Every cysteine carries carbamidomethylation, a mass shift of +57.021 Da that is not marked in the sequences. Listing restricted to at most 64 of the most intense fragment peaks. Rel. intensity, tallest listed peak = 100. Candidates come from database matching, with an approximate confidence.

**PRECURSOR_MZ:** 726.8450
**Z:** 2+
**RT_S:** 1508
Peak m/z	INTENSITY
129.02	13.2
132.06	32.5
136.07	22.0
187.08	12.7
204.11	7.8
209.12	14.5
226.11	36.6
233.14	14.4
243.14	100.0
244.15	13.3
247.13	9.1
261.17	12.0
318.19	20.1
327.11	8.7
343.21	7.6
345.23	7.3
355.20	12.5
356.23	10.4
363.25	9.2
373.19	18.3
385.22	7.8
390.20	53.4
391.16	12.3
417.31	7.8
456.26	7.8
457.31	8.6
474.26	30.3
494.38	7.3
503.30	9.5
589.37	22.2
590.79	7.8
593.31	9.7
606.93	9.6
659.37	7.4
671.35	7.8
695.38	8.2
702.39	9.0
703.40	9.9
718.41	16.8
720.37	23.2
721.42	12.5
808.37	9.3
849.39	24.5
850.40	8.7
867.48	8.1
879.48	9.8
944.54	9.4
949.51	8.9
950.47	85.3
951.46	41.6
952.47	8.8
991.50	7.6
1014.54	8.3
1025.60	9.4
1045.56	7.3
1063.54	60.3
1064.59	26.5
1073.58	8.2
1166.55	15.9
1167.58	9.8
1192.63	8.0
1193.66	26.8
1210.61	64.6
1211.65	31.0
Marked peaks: 204.11 y2, 318.19 y3, 417.31 y4, 474.26 y5, 589.37 y6, 720.37 y7, 849.39 y8, 950.47 y9, 1063.54 y10, 1210.61 y11, 243.14 b2, 390.20 b3, 503.30 b4, 187.08 y2-NH3, 456.26 y5-H2O, 457.31 y5-NH3, 702.39 y7-H2O, 1045.56 y10-H2O, 1192.63 y11-H2O, 226.11 b2-NH3, 373.19 b3-NH3, 391.16 b3 iso1, 721.42 y7 iso1, 850.40 y8 iso1, 951.46 y9 iso1, 1064.59 y10 iso1, 1211.65 y11 iso1
Proposed sequence: NQFLTEMDGVNGK
Assignment confidence: 0.99
Modifications: none
Elemental formula: C61H97N17O22S
Mass error: +2.7 ppm
Intensity explained: 64%
Bond coverage: 10 of 12
Protein: AAA ATPase central domain protein (Nmar_1088, A9A4K6)
Position in protein: 241-253
Observed mass: 1451.675 Da
Residues whose order the peaks leave open: N1-Q2, G12-K13

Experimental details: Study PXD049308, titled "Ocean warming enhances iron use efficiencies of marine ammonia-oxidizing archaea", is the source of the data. The origin of the sample is Nitrosopumilus maritimus SCM1. The study asks how growth temperature and iron availability interact to shape iron requirements and iron use efficiency in the marine ammonia-oxidizing archaeon Nitrosopumilus maritimus SCM1. Cultures were grown at 23, 27 and 32 °C under low-iron (250 nM) and high-iron (1.25 µM) conditions, and whole-cell proteomes were compared. The sample: strain: SCM1; material: whole cells; medium: trace metal clean medium with 1 mM ammonia. Enzyme used for proteolysis: trypsin. The mass spectrometer used for acquisition was Orbitrap Fusion. Fragment masses are of low resolution, good to about 0.5 m/z.